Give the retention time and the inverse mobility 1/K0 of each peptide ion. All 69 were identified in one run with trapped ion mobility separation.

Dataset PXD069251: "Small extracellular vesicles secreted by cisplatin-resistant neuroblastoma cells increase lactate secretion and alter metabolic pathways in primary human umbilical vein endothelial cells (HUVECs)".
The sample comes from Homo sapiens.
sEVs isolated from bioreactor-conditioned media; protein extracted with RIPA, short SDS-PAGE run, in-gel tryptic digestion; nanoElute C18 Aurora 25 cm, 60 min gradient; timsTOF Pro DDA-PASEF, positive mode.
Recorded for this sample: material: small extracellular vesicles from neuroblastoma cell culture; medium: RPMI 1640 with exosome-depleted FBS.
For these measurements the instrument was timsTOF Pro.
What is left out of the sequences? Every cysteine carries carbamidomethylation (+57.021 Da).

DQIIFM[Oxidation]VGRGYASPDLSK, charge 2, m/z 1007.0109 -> 1/K0 1.170, RT 34.7 min
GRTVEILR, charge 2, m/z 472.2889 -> 1/K0 0.858, RT 19.2 min
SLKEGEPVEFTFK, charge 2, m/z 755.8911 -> 1/K0 1.030, RT 28.9 min
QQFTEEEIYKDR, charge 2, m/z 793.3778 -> 1/K0 1.052, RT 19.9 min
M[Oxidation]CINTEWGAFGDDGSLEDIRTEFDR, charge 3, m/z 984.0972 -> 1/K0 1.025, RT 46.3 min
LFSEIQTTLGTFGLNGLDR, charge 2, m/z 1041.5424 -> 1/K0 1.196, RT 54.7 min
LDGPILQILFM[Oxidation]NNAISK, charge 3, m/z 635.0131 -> 1/K0 0.889, RT 56.5 min
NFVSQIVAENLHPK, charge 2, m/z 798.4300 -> 1/K0 1.121, RT 37.2 min
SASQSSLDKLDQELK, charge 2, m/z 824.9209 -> 1/K0 1.100, RT 25.0 min
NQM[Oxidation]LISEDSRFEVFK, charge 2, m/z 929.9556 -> 1/K0 1.149, RT 33.2 min
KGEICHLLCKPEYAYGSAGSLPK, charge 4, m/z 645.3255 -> 1/K0 0.945, RT 26.8 min
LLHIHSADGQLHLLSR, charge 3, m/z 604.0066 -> 1/K0 0.876, RT 25.5 min
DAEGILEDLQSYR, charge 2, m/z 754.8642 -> 1/K0 1.026, RT 45.1 min
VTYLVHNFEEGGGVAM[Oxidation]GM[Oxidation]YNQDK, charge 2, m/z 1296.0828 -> 1/K0 1.274, RT 28.6 min
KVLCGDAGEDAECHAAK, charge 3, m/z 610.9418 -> 1/K0 0.900, RT 10.0 min
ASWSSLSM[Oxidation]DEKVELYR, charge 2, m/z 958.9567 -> 1/K0 1.238, RT 31.4 min
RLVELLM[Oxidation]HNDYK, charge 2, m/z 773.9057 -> 1/K0 1.045, RT 20.7 min
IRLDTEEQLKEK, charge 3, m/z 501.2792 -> 1/K0 0.823, RT 15.4 min
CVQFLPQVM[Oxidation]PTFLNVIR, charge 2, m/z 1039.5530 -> 1/K0 1.204, RT 54.3 min
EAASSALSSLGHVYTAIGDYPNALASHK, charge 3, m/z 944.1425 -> 1/K0 1.145, RT 43.3 min
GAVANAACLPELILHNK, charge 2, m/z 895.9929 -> 1/K0 1.224, RT 42.0 min
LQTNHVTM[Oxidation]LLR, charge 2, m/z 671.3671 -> 1/K0 1.033, RT 21.0 min
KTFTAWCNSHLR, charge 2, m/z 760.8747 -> 1/K0 1.025, RT 16.5 min
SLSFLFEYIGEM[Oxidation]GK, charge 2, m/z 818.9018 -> 1/K0 1.068, RT 52.8 min
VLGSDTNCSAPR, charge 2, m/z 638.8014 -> 1/K0 0.953, RT 16.9 min
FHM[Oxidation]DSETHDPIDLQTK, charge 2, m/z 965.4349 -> 1/K0 1.123, RT 18.5 min
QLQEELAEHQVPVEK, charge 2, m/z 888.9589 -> 1/K0 1.118, RT 22.9 min
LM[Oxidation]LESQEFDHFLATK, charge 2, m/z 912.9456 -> 1/K0 1.180, RT 38.6 min
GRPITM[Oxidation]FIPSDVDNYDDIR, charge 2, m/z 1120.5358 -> 1/K0 1.241, RT 37.0 min
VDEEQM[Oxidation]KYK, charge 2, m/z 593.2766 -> 1/K0 0.894, RT 8.8 min
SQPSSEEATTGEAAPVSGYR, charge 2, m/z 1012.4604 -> 1/K0 1.122, RT 18.8 min
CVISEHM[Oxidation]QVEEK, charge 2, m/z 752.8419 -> 1/K0 1.046, RT 11.7 min
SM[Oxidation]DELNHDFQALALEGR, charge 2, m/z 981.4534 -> 1/K0 1.142, RT 35.1 min
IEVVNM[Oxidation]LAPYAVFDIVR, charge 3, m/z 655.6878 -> 1/K0 0.931, RT 55.7 min
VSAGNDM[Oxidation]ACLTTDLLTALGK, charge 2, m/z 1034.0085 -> 1/K0 1.204, RT 49.8 min
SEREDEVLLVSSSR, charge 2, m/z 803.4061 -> 1/K0 1.048, RT 21.8 min
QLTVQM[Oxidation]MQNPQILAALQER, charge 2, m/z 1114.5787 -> 1/K0 1.252, RT 43.3 min
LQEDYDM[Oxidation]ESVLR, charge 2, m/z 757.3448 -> 1/K0 1.025, RT 24.7 min
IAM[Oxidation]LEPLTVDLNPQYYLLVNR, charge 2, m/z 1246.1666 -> 1/K0 1.319, RT 56.0 min
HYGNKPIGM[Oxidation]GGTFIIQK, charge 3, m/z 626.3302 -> 1/K0 0.895, RT 19.5 min
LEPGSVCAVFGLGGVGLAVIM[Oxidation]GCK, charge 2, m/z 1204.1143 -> 1/K0 1.289, RT 57.3 min
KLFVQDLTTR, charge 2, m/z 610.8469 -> 1/K0 0.925, RT 25.6 min
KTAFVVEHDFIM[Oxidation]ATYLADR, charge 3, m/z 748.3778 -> 1/K0 0.934, RT 37.1 min
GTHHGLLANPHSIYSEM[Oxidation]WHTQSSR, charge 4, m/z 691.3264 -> 1/K0 0.932, RT 19.6 min
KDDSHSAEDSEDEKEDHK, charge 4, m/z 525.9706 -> 1/K0 0.769, RT 7.2 min
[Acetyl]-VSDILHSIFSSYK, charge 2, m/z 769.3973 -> 1/K0 1.049, RT 52.9 min
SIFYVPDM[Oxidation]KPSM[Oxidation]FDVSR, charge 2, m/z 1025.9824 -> 1/K0 1.197, RT 34.4 min
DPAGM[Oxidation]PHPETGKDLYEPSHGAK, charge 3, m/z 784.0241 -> 1/K0 1.001, RT 13.0 min
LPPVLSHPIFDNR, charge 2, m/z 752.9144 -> 1/K0 1.051, RT 34.4 min
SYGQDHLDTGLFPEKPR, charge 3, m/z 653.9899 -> 1/K0 0.940, RT 25.1 min
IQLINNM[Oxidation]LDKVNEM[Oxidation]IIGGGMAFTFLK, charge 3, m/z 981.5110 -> 1/K0 1.219, RT 54.3 min
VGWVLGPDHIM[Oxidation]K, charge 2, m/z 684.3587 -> 1/K0 0.995, RT 28.3 min
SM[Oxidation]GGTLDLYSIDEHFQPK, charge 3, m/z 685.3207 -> 1/K0 0.930, RT 37.6 min
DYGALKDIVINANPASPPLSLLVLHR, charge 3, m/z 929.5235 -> 1/K0 1.069, RT 53.2 min
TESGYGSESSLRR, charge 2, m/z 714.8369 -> 1/K0 1.008, RT 10.4 min
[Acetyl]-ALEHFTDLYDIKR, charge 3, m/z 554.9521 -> 1/K0 0.821, RT 34.7 min
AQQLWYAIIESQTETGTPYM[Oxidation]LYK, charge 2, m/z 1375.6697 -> 1/K0 1.380, RT 52.4 min
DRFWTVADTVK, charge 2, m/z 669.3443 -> 1/K0 1.003, RT 29.9 min
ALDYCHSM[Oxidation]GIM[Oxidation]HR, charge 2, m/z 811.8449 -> 1/K0 1.062, RT 11.4 min
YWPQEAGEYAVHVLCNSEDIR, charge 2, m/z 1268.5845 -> 1/K0 1.316, RT 46.0 min
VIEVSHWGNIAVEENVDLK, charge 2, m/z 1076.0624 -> 1/K0 1.219, RT 38.0 min
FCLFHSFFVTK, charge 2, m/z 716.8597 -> 1/K0 1.021, RT 43.6 min
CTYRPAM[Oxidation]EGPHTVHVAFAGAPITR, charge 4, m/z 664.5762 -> 1/K0 0.933, RT 23.3 min
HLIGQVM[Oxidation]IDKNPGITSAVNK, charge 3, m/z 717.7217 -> 1/K0 0.925, RT 25.0 min
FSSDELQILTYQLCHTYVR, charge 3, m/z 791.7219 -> 1/K0 1.017, RT 50.1 min
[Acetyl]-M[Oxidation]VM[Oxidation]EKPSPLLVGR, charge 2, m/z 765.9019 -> 1/K0 1.075, RT 27.8 min
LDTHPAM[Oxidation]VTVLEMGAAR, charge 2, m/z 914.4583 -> 1/K0 1.135, RT 30.4 min
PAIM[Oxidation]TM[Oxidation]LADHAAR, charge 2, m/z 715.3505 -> 1/K0 1.042, RT 15.9 min
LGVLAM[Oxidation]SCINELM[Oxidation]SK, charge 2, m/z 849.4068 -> 1/K0 1.080, RT 34.1 min